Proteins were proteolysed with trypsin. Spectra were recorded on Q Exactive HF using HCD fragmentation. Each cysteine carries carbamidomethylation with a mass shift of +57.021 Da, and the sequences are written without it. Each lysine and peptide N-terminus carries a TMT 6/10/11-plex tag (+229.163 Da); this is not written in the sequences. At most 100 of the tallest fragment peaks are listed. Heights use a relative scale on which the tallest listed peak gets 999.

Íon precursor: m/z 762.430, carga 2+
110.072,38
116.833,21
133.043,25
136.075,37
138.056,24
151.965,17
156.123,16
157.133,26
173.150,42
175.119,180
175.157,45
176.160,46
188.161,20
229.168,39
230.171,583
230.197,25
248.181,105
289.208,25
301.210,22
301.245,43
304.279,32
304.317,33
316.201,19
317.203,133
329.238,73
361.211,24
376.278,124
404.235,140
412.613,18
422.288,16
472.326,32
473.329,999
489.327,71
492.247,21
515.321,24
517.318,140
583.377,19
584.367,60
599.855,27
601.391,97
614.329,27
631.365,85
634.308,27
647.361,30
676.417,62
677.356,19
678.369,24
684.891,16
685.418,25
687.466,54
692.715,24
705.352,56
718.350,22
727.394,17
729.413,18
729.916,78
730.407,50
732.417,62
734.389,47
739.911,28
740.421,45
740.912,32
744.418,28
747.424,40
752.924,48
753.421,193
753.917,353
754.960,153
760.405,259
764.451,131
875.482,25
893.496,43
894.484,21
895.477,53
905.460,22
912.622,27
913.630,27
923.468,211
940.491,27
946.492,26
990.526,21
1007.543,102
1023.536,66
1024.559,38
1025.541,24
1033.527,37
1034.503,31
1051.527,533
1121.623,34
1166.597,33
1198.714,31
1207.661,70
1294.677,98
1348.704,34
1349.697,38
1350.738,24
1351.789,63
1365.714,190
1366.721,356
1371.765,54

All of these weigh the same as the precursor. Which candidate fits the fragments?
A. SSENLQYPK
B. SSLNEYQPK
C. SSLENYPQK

(B)
Per candidate, the matched b and y ions number 8 for A, 14 for B and 10 for C.

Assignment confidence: 0.99
Assignments: 376.278 [y1], 473.329 [y2], 601.391 [y3], 764.451 [y4], 893.496 [y5], 1007.543 [y6], 1207.661 [y8], 317.203 [b1], 404.235 [b2], 517.318 [b3], 631.365 [b4], 760.405 [b5], 923.468 [b6], 1051.527 [b7], 583.377 [y3-H2O], 584.367 [y3-NH3], 747.424 [y4-NH3], 875.482 [y5-H2O], 614.329 [b4-NH3], 905.460 [b6-H2O], 1033.527 [b7-H2O], 1034.503 [b7-NH3], 289.208 [a1], 489.327 [a3], 895.477 [a6], 1023.536 [a7], 753.421 [precursor-H2O(2+)], 753.917 [precursor-NH3(2+)], 136.075 [Imm-Y], 230.171 [cleaved tag]